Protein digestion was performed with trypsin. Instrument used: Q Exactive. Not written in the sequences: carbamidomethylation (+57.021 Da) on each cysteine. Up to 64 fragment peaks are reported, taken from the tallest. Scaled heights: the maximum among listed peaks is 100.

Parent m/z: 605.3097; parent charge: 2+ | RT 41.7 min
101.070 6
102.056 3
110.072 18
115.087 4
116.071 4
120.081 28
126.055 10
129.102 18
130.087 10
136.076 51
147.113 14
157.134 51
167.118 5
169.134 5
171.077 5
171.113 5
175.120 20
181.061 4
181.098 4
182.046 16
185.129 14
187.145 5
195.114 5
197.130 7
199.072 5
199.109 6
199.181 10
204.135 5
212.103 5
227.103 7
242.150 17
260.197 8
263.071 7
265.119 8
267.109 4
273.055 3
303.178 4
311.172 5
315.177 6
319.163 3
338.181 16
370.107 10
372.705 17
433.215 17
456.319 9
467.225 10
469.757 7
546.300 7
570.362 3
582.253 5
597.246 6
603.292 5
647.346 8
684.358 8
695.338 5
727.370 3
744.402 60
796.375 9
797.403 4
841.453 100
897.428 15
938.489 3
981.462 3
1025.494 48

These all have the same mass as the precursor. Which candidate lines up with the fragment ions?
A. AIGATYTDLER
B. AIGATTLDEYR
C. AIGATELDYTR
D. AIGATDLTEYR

B, AIGATTLDEYR.

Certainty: 99%
Labelled peaks: Imm-Y = 136.076, a2+ = 157.134, y9+ = 1025.494, y1+ = 175.120, b3+ = 242.150, y2+ = 338.181, y7+ = 897.428, b2+ = 185.129, y3+ = 467.225, y6+ = 796.375, b2-H2O+ = 167.118, y4+ = 582.253, y5+ = 695.338, Imm-E = 102.056